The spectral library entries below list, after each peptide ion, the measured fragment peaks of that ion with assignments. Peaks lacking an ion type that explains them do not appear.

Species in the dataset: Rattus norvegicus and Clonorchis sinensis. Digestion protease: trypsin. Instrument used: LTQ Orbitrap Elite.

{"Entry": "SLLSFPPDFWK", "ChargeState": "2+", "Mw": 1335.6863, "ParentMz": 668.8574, "peak_mz": [120.082, 129.104, 130.087, 147.114, 159.093, 173.130, 183.114, 201.125, 296.199, 310.141, 333.192, 360.157, 429.216, 457.211, 480.264, 692.348, 789.398], "I": [100, 19, 11, 18, 39, 81, 9, 49, 7, 16, 10, 12, 10, 11, 6, 16, 29], "ann": ["F immonium", "y1-H2O", "y1-NH3", "y1", "W immonium", "a2", "b2-H2O", "b2", "b3-H2O", "int(PPD)", "y2", "int(PDF)", "int(SFPP)", "int(FPPD)", "y3", "y5", "y6"]}
Assignment confidence: very high

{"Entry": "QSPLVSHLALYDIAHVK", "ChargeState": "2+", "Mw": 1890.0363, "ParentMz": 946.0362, "peak_mz": [110.072, 129.103, 130.088, 136.077, 147.114, 198.088, 216.099, 246.184, 296.126, 298.179, 298.214, 300.158, 308.174, 313.154, 322.190, 338.185, 383.242, 397.248, 408.226, 454.281, 567.366, 653.844, 845.457, 916.495, 1029.578], "I": [100, 26, 9, 27, 37, 16, 14, 14, 25, 10, 11, 16, 12, 9, 12, 14, 25, 11, 12, 9, 12, 10, 13, 10, 11], "ann": ["H immonium", "y1-H2O", "y1-NH3", "Y immonium", "y1", "b2-H2O", "b2", "y2", "b3-NH3", "int(SPL)", "int(LAL)", "int(DIA)", "int(AHV)", "b3", "int(HLA)", "int(SHL)", "y3", "int(SPLV)", "b4-H2O", "y4", "y5", "b12-H2O++", "y7", "b9-NH3", "y9"]}
Assignment confidence: very high

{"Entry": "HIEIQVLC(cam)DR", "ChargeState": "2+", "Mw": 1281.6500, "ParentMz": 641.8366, "peak_mz": [101.071, 102.055, 110.071, 112.087, 133.043, 158.093, 175.119, 215.138, 223.155, 228.135, 242.149, 243.134, 251.150, 276.062, 353.182, 362.183, 371.194, 380.191, 433.151, 546.226, 563.259, 903.475, 1032.516, 1145.599], "I": [7, 6, 100, 4, 4, 4, 21, 4, 48, 4, 4, 6, 16, 2, 5, 11, 5, 3, 5, 3, 4, 5, 13, 6], "ann": ["Q immonium", "E immonium", "H immonium", "R-NH3 immonium", "C(cam) immonium", "y1-NH3", "y1", "int(IE-CO)", "a2", "int(QV)", "int(IQ)", "int(IE)", "b2", "int(C(cam)D)", "int(EIQ-H2O)", "b3-H2O", "int(EIQ)", "b3", "y3-NH3", "y4-NH3", "y4", "y7", "y8", "y9"]}
Assignment confidence: very high

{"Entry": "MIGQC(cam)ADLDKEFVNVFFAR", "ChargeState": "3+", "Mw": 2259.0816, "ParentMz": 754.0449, "peak_mz": [101.072, 102.056, 104.054, 120.082, 133.044, 158.093, 175.120, 217.138, 245.132, 246.158, 346.121, 347.105, 361.191, 393.226, 540.298, 639.365, 852.484, 999.554, 1128.592, 1256.696, 1371.720, 1484.776], "I": [11, 5, 52, 42, 16, 9, 30, 100, 13, 6, 7, 29, 8, 8, 12, 6, 11, 15, 15, 14, 13, 6], "ann": ["Q immonium", "E immonium", "M immonium", "F immonium", "C(cam) immonium", "y1-NH3", "y1", "a2", "b2", "y2", "int(GQC(cam))", "int(C(cam)AD)", "int(FVN)", "y3", "y4", "y5", "y7", "y8", "y9", "y10", "y11", "y12"]}
Assignment confidence: very high